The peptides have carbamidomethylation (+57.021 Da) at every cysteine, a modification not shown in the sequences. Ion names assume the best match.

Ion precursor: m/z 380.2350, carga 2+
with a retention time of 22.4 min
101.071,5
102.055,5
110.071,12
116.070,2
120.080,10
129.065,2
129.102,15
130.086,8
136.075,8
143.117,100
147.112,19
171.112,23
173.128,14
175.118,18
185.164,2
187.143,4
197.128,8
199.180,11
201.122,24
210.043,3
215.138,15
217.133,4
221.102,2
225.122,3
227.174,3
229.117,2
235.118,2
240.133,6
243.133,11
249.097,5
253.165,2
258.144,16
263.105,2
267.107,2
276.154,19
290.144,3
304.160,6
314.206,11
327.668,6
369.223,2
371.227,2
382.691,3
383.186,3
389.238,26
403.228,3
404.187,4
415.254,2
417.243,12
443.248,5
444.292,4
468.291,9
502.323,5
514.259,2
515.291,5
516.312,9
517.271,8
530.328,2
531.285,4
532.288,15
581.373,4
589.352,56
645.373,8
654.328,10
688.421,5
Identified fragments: 147.112 y1, 276.154 y2, 389.238 y3, 502.323 y4, 589.352 y5, 688.421 y6, 171.112 b2, 258.144 b3, 371.227 b4, 129.102 y1-18, 130.086 y1-17, 240.133 b3-18, 143.117 a2, 173.128 int. SI-28, 199.180 int. IL-28, 201.122 int. SI, 215.138 int. LE-28, 225.122 int. LE-18, 227.174 int. IL, 243.133 int. LE, 314.206 int. SIL, 443.248 int. SILE, 102.055 imm E
Possible peptides:
1. AVSILEK [99%]
Modified residues: none
Elemental formula: C34H62N8O11
Monoisotopic mass: 758.4538 Da
Matched intensity: 65%
Bond coverage: 6 of 6
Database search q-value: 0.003
Protein match: RNA helicase (LOC116293930, A0A6P8HNP3)
Position in protein: 93-99
Neutral mass: 758.455 Da
Residues the ladder does not order: none

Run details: Source species: Actinia fragacea. Experimental condition: extract: SDT buffer protein extract, trypsin digest. The peptides come from proteins digested with trypsin. The instrument in this experiment was Q Exactive HF.